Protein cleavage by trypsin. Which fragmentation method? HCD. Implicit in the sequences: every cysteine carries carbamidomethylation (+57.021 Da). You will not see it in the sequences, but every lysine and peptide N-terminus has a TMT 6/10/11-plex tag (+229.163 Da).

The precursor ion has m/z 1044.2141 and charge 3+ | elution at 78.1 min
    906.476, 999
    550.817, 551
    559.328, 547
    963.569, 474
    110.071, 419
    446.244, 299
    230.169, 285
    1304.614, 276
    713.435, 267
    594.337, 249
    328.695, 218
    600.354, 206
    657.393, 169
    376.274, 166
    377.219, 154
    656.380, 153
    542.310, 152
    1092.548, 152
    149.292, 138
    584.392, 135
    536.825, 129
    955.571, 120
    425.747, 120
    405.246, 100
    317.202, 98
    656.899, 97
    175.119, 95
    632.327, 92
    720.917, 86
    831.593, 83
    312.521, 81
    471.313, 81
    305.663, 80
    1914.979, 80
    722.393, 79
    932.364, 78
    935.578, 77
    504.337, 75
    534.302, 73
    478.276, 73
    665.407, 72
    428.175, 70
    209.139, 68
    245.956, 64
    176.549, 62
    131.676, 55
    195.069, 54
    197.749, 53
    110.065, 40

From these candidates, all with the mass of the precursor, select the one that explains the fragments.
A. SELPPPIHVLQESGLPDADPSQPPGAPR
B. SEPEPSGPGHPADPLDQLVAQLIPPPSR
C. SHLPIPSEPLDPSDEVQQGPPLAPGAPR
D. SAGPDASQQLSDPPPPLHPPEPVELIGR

Best fit: A
Compare the matched b and y ions: 15 for A, 3 for B, 3 for C and 3 for D.

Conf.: 99%
Fragment annotation:
ion	m/z
y1	175.119
y6	594.337
y7	722.393
y9	906.476
y11	1092.548
y13	1304.614
b1	317.202
b2	446.244
b3	559.328
b4	656.380
b7	963.569
b8^2+	550.817
b9^2+	600.354
b10^2+	656.899
b11^2+	720.917
a7	935.578
internal LPPP	405.246
internal DPSQ	428.175
internal HVLQ	478.276
internal PPPIH	542.310
H immonium	110.071
whole tag	230.169